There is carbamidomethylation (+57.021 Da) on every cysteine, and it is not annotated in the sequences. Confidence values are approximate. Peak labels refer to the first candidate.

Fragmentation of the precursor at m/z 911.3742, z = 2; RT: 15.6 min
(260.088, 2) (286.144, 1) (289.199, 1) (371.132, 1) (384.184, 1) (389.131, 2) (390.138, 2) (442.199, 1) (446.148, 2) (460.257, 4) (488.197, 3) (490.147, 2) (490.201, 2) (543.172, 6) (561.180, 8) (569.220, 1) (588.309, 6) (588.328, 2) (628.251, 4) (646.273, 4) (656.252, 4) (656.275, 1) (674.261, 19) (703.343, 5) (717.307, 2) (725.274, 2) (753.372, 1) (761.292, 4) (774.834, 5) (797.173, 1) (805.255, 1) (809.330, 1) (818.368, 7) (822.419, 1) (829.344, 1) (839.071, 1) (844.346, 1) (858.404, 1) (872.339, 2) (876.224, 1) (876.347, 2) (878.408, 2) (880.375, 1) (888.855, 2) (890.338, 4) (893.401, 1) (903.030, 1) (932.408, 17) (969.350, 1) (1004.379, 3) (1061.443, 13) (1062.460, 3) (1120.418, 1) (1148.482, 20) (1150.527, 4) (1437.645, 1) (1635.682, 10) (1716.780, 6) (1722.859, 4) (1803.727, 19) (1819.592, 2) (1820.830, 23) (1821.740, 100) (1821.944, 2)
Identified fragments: 260.088 (internal SDG), 389.131 (b4), 446.148 (b5), 460.257 (y4), 543.172 (b6-H2O), 561.180 (b6), 588.309 (y6), 646.273 (a7), 656.252 (b7-H2O), 674.261 (b7), 703.343 (y7), 717.307 (y14^2), 761.292 (b8), 774.834 (y15^2), 809.330 (y16-H2O^2), 818.368 (y8), 872.339 (b9-H2O), 890.338 (b9), 932.408 (y9), 1004.379 (b10), 1061.443 (y10), 1148.482 (y11), 1635.682 (y16), 1821.740 (prec)
Proposed peptide: ADSDGDLSENDDGAGDLR
Reliability: 99%
Alternatives: none in contention
Mods: none
Calculated mass: 1820.7297 Da
Backbone bonds with an ion: 12 of 17
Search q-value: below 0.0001
From protein: A-kinase anchor protein 8 (Akap8, Q9DBR0)
Protein's organism: Mus musculus
Stretches of unproven order: A1-D2, G13-A14, G15-R18

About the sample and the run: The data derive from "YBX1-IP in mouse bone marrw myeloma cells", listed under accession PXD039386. The sample was obtained from Mus musculus. Proteins interacting with YBX1 were immunoprecipitated from total lysate of mouse bone marrow myeloma cells using a YBX1 antibody and identified by mass spectrometry. Sample details: material: bone marrow myeloma cells; treatment: immunoprecipitation with anti-YBX1 antibody; extract: YBX1 immunoprecipitate, in-gel trypsin digest. The enzyme used for digestion was trypsin. Measured on Q Exactive HF (CID).